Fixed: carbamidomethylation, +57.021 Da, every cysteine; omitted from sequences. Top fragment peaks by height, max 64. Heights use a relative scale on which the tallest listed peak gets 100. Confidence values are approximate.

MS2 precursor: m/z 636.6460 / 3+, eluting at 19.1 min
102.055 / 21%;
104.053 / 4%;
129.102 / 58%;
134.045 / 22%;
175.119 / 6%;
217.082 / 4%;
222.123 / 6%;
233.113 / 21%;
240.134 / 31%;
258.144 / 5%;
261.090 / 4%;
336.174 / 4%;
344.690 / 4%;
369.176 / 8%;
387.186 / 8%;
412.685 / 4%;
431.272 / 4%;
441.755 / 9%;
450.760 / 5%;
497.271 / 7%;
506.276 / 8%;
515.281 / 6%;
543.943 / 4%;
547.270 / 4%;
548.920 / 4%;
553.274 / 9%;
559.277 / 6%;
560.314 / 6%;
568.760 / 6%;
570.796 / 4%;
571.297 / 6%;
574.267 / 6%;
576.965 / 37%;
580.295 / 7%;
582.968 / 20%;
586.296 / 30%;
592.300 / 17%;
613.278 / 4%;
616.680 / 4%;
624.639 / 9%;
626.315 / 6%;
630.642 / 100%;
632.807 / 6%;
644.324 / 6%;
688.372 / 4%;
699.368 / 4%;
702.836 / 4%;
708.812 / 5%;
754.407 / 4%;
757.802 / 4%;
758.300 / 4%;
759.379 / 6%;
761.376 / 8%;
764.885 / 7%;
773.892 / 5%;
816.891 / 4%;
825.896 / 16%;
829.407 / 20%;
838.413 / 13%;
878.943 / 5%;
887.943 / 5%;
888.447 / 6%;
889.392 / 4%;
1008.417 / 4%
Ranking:
1. EKEKEKKEEEKMEVD, probability 99%
Modifications: none | Molecular formula: C79H134N20O32S | Monoisotopic mass: 1906.9194 Da | Matched intensity: 57% | Cleavages seen: 9 of 14
Peaks accounted for: 134.045: y1, 233.113: y2, 1008.417: y8, 568.760: y9(2+), 632.807: y10(2+), 761.376: y12(2+), 825.896: y13(2+), 258.144: b2, 387.186: b3, 515.281: b4, 644.324: b5, 450.760: b7(2+), 773.892: b12(2+), 838.413: b13(2+), 887.943: b14(2+), 816.891: y13-H2O(2+), 240.134: b2-H2O, 369.176: b3-H2O, 497.271: b4-H2O, 626.315: b5-H2O, 754.407: b6-H2O, 441.755: b7-H2O(2+), 506.276: b8-H2O(2+), 570.796: b9-H2O(2+), 699.368: b11-H2O(2+), 764.885: b12-H2O(2+), 829.407: b13-H2O(2+), 878.943: b14-H2O(2+), 102.055: a1, 630.642: precursor-H2O(3+), 261.090: ME internal, 104.053: immonium M, 888.447: b14(2+) iso1

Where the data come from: Species sampled: Homo sapiens. The sample: method: strong cation exchange fractionation; extract: strong cation exchange peptide fraction; fraction: SCX fraction 5. These are HCD spectra.